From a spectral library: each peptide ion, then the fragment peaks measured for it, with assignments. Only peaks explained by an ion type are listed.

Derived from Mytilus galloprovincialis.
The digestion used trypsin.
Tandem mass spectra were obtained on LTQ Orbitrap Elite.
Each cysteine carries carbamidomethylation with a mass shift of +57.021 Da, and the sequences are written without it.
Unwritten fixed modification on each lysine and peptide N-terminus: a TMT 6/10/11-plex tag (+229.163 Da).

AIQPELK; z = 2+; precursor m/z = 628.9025
102.055 (4) = immonium E
230.170 (86) = tag ion
273.212 (20) = a1
301.207 (65) = b1
376.275 (34) = y1
386.296 (19) = a2
414.291 (42) = b2
489.360 (19) = y2
514.354 (9) = a3
542.349 (52) = b3
618.400 (7) = y3
715.454 (100) = y4
768.447 (12) = b5
825.497 (7) = y5-18
826.483 (22) = y5-17
843.512 (12) = y5
881.529 (7) = b6
956.599 (11) = y6
Assignment confidence: 99%

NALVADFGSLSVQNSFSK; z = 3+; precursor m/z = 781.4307
120.081 (29) = immonium F
230.170 (35) = tag ion
376.275 (29) = y1
415.251 (18) = b2
463.307 (16) = y2
528.334 (28) = b3
610.376 (15) = y3
627.400 (23) = b4
697.408 (15) = y4
811.451 (36) = y5
813.465 (100) = b6
1104.579 (19) = b9
Assignment confidence: 99%